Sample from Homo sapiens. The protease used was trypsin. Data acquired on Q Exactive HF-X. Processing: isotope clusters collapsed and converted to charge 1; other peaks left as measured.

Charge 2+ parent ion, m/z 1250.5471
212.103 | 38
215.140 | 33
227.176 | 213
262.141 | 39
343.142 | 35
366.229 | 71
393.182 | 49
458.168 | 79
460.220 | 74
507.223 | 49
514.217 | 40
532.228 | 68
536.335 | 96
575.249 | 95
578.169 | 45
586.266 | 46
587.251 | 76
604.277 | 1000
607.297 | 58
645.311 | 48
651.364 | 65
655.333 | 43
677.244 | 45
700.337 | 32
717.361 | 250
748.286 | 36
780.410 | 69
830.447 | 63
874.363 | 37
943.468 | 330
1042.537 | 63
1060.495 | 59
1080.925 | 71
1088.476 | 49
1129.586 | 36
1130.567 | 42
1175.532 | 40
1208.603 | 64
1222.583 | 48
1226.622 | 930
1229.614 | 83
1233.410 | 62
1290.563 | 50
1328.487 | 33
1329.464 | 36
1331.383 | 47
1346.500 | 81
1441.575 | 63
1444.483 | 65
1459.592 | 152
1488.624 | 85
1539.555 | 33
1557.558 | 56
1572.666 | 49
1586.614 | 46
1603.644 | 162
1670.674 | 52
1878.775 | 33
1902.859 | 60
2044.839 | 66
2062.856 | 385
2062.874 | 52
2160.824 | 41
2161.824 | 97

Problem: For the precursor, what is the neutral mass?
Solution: By the relation M = (m/z − 1.00728) × 2, M is 2499.080 Da.

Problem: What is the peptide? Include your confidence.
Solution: ILLPSFQDS(ph)EDDDDILPNMDK 99%

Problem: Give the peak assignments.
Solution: internal PN = 212.103 | b(2) = 227.176 | y(2) = 262.141 | internal PNM = 343.142 | y(3) = 393.182 | internal PSFQ = 460.220 | y(4) = 507.223 | internal PSFQD = 575.249 | y(5)-18 = 586.266 | y(5)-17 = 587.251 | y(5) = 604.277 | y(6)-17 = 700.337 | y(6) = 717.361 | y(7) = 830.447 | y(9) = 1060.495 | y(18)(2+) = 1080.925 | y(19)-98(2+) = 1088.476 | y(10) = 1175.532 | y(11) = 1290.563 | y(13)-98 = 1488.624 | b(14)-98 = 1572.666 | y(13) = 1586.614 | y(14)-98 = 1603.644 | b(14) = 1670.674 | y(18)-98 = 2062.856 | y(18) = 2160.824 | y(18) iso1 = 2161.824

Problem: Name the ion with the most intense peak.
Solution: The peak at m/z 604.277 belongs to y(5), i.e. the last 5 residues (PNMDK), charge 1+.

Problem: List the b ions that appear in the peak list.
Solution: b2 and b14.

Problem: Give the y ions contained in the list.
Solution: y2, y3, y4, y5, y6, y7, y9, y10, y11, y13 and y18.